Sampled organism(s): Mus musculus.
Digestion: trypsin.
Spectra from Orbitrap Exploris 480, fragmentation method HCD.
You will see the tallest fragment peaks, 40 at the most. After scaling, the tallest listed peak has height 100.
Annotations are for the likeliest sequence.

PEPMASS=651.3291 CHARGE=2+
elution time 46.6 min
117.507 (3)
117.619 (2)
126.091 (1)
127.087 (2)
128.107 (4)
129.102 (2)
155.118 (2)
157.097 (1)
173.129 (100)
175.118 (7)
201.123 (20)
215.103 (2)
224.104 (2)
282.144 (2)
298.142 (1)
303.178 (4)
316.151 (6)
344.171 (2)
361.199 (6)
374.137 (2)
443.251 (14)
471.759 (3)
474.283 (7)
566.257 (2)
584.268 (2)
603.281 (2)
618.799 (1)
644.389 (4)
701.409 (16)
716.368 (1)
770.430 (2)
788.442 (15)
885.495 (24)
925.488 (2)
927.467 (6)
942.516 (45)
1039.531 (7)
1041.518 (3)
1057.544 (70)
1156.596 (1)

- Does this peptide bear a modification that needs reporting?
  Yes, it bears malonylation on K8.

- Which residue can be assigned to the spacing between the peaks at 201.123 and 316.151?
  The two peaks differ by 115.028; this matches aspartate (D), residue mass 115.027.

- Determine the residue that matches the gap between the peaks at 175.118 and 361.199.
  The gap amounts to 186.081; the matching residue is tryptophan (W) at residue mass 186.079.

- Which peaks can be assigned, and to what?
  173.129 [a2] | 175.118 [y1] | 201.123 [b2] | 298.142 [b3-H2O] | 316.151 [b3] | 344.171 [y2-NH3] | 361.199 [y2] | 474.283 [y3]

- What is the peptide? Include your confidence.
  #1 TVDGPSGK[Malonyl]LWR (prob. 0.98)

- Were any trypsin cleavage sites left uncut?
  Missed cleavages: none.

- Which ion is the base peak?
  m/z 173.129 represents a2, namely the first 2 residues (TV), charge 1+, minus CO.

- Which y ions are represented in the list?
  y1, y2 and y3.

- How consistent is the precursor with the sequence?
  The expected m/z is 651.3279, making the error +1.9 ppm.